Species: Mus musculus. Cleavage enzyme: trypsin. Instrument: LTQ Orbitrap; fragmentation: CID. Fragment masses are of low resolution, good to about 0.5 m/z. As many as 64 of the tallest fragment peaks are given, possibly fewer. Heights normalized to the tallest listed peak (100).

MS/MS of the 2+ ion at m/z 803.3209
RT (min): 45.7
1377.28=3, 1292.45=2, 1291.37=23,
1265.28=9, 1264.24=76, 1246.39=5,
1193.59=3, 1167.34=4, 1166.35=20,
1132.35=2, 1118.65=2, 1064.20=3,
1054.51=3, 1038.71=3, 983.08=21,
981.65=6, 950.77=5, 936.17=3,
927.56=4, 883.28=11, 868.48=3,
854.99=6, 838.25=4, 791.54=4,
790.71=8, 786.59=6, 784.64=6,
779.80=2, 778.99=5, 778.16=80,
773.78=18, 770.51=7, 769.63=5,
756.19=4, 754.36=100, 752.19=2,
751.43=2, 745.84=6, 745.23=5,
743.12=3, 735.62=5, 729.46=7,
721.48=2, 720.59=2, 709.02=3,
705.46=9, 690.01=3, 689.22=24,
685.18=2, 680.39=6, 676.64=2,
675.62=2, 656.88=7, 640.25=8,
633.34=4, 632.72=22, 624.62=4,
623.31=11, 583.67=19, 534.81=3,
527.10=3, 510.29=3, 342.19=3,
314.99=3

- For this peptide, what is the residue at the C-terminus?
  Glutamate, E.

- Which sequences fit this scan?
  1. DILPAIKDDT[Phospho]ES[Phospho]E - 99%

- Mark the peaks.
  y2 = 314.99, y6 = 854.99, y7 = 983.08, y10 = 1264.24, y10(2+) = 632.72, y11 = 1377.28, y11(2+) = 689.22, y12(2+) = 745.84, b3 = 342.19, b6 = 623.31, b7 = 751.43, b11 = 1291.37, y4-H3PO4 = 527.10, y10-H3PO4 = 1166.35, y10-H3PO4(2+) = 583.67, y11-H3PO4(2+) = 640.25, b11-H3PO4 = 1193.59, prec-H3PO4(2+) = 754.36, y10+i = 1265.28, b11+i = 1292.45

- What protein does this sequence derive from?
  Putative uncharacterized protein TRPC5OS homolog (Trpc5os, Q3UHV4), residues 98 to 110.